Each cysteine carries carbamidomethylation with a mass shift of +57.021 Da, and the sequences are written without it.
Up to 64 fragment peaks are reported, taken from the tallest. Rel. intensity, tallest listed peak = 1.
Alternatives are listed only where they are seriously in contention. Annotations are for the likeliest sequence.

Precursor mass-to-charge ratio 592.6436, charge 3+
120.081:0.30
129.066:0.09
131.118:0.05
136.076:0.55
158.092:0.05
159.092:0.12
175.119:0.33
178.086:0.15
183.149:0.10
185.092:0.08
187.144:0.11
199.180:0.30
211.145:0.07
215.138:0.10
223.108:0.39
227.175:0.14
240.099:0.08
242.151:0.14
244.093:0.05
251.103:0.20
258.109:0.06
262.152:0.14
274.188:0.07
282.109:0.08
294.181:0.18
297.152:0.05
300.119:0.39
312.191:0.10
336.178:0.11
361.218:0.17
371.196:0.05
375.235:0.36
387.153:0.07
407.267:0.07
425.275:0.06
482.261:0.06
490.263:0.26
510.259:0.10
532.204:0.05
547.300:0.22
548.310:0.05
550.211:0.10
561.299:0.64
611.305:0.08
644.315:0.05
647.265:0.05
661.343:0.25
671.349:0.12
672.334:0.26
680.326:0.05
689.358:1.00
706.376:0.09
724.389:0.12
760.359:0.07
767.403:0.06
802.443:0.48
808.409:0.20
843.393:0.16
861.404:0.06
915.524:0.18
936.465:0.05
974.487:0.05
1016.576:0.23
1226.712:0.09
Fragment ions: immonium Y (136.076), y1-17 (158.092), y1 (175.119), int. PL-28 (183.149), int. SP (185.092), int. LT-28 (187.144), int. LL-28 (199.180), int. PL (211.145), int. LT (215.138), a2 (223.108), int. LL (227.175), int. LQ (242.151), b2 (251.103), y2 (274.188), int. PSD-18 (282.109), int. PLT-18 (294.181), int. PSD (300.119), int. PLT (312.191), y6-18^2 (336.178), y3 (375.235), int. SPSD (387.153), int. PLTL (425.275), y4 (490.263), int. PSDPL (510.259), b5-18 (532.204), b5 (550.211), y5 (561.299), int. PSDPLT (611.305), b6 (647.265), y6-18 (671.349), y6-17 (672.334), y6 (689.358), y13-17^2 (706.376), b7 (760.359), y7 (802.443), b8-18 (843.393), b8 (861.404), y8 (915.524), b9 (974.487), y9 (1016.576), y11 (1226.712)
Shortlist:
1) YSPSDPLTLLQADTVR | secure, 99%
Mods: none
Chemical formula: C78H126N20O27
Explained intensity: 77%
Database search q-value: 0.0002
From protein: Sulfhydryl oxidase 1 (QSOX1, O00391)
Taxon: Homo sapiens
Peptide ends: one end was not made by the enzyme
Stretches of unproven order: Y1-S2, P3-D5

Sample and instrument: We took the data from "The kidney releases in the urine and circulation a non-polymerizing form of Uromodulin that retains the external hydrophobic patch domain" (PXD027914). The sample was obtained from Homo sapiens. Sample details: material: urine; method: Orbitrap Exploris 480, FAIMS 3 compensation voltages, 180 min gradient. The protease here was trypsin. For these spectra the fragmentation method was HCD.